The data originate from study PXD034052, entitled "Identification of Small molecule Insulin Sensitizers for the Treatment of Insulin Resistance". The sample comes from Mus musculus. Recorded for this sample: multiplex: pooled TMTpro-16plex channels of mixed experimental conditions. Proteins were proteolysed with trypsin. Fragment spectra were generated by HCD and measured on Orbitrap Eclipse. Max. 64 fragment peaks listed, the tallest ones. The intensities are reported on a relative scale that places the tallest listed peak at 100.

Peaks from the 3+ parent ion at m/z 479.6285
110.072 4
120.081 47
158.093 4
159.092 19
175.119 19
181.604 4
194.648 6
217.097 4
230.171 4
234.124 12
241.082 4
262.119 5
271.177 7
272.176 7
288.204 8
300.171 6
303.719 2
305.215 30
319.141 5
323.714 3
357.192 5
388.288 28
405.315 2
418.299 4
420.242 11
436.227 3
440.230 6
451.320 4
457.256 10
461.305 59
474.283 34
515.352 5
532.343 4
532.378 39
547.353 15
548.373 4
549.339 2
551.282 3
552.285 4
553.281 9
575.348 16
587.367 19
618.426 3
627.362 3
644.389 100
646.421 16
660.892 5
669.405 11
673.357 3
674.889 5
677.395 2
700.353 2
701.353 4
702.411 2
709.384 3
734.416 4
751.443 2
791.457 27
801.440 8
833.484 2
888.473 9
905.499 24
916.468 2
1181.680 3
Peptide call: VK[TMTpro]NFGIWLR (99%)
Chemical formula: C63[13C]7H110N16[15N]2O14; Theoretical neutral mass: 1435.8624 Da; Precursor error: +0.9 ppm; Bond coverage: 8 of 8; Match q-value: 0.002; Protein match: Large ribosomal subunit protein eL20 (Rpl18a, P62717); Taxon: Mus musculus; Residues whose order the peaks leave open: none
Ions assigned:
120.081  immonium F
158.093  y1-NH3
159.092  immonium W
175.119  y1
234.124  int(NF-CO)
262.119  int(NF)
271.177  y2-NH3
272.176  int(IW-CO)
288.204  y2
300.171  int(IW)
305.215  whole tag
319.141  int(NFG)
323.714  b3++
357.192  int(GIW)
457.256  y3-NH3
474.283  y3
515.352  b2-NH3
532.378  b2
547.353  int(K[TMTpro]N)
587.367  y4
618.426  a3
627.362  y5-NH3
644.389  y5
646.421  b3
660.892  y8-NH3++
669.405  y8++
751.443  int(K[TMTpro]NFG)
791.457  y6
833.484  b5-NH3
888.473  y7-NH3
905.499  y7